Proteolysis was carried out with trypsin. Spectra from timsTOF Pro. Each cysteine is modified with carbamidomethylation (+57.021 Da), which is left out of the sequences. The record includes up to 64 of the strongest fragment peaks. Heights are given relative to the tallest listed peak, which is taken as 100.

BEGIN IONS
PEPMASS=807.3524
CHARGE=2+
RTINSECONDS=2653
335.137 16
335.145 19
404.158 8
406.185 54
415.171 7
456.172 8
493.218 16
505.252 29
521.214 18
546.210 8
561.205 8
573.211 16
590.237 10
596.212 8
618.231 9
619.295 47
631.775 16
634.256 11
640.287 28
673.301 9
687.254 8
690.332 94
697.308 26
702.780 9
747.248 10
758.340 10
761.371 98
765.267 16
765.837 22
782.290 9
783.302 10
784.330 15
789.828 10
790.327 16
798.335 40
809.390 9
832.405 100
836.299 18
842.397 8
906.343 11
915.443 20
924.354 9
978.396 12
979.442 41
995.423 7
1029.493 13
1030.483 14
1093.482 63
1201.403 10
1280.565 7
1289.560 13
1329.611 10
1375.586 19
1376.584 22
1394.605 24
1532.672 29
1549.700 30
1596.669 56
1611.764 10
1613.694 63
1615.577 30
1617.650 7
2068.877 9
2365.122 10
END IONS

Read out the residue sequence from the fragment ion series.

Neutral mass 1612.690 Da (precursor m/z 807.3524, 2+).

y ions read from the C-terminal end; the starting point is water plus a proton (19.018):
y2 335.145: +316.127 = maybe C(+57.02) + R; order not shown
y3 406.185: +71.040 = A
y4 505.252: +99.067 = V
y5 619.295: +114.043 = N
y6 690.332: +71.037 = A
y7 761.371: +71.039 = A
y8 832.405: +71.034 = A
y9 979.442: +147.037 = M(+15.99)
y10 1093.482: +114.040 = N
Between the last y ion and the whole peptide (MH+): 520.22 = residues left unassigned

b ions read from the N-terminal end; the starting point is a proton (1.007):
b 335.137: +334.130 = residues left unassigned
b 521.214: +186.077 = W
b 782.290: +261.076 = maybe C(+57.02) + T, or M(+15.99) + N; order not shown
b 924.354: +142.064 = a gap consistent with A + A

The steps fix [gap 334.130]WNM(ox)AAANVA[gap 316.127], where a mass stands for residues that they leave open.

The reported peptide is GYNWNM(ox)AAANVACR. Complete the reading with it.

Gap 334.130 -> GYN (334.128)
Gap 316.127 -> C(cam)R (316.132)
The whole peptide comes to 1612.687 Da, against 1612.690 measured.

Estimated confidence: near certain, 99%
Marked peaks: 335.137 b3, 335.145 y2, 404.158 internal NM(ox)AA, 406.185 y3, 415.171 internal NWN, 493.218 a4, 505.252 y4, 521.214 b4, 618.231 b5-NH3, 619.295 y5, 631.775 y11-NH3++, 640.287 y11++, 673.301 y6-NH3, 690.332 y6, 697.308 y12++, 761.371 y7, 765.267 b6-NH3, 782.290 b6, 798.335 precursor-H2O++, 832.405 y8, 836.299 b7-NH3, 906.343 b8-H2O, 915.443 y9-CH4SO, 924.354 b8, 979.442 y9, 1029.493 y10-CH4SO, 1093.482 y10, 1329.611 y12-CH4SO, 1375.586 b13-CH4SO, 1376.584 y12-NH3, 1613.694 precursor